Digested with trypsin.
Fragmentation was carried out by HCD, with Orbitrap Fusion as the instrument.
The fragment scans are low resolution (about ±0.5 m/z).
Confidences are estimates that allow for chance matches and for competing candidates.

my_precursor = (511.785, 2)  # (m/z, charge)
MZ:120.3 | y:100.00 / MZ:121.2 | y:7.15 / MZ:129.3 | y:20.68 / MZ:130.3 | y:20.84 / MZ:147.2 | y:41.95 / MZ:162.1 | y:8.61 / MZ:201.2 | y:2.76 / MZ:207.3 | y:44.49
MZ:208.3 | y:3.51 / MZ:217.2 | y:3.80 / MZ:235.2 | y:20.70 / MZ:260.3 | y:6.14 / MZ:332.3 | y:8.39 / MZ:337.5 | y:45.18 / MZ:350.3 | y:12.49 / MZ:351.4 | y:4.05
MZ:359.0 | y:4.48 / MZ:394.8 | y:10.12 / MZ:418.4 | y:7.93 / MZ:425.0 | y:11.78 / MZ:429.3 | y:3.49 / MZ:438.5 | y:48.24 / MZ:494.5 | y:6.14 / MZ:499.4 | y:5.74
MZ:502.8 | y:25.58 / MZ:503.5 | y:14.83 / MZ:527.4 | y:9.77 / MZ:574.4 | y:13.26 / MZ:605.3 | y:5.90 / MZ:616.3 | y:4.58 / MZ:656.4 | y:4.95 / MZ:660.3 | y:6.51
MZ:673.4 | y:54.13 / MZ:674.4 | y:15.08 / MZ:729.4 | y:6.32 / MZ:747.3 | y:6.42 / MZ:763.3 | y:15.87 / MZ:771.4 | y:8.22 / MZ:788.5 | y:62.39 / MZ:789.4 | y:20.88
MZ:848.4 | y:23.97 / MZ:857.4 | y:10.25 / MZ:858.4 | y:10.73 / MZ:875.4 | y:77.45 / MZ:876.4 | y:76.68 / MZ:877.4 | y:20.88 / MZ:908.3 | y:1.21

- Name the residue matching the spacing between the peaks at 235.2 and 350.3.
  The spacing comes out at 115.1. That corresponds to aspartate (D), residue mass 115.0.

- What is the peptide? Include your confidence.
  FSDVRTGLK
Estimated probability: 0.99
Competing matches: none close

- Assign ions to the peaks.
  875.4: y8
788.5: y7
673.4: y6
438.5: y8++
337.5: y6++
207.3: a2
147.2: y1
502.8: p-H2O++
848.4: a8
789.4: y7 13C
235.2: b2
763.3: b7
674.4: y6 13C
574.4: y5
350.3: b3
858.4: b8-H2O or y8-NH3
857.4: y8-H2O
394.8: y7++
332.3: b3-H2O
771.4: y7-NH3
418.4: y4
260.3: y2
605.3: b5
656.4: y6-NH3
351.4: b3 13C
217.2: b2-H2O
429.3: y8-H2O++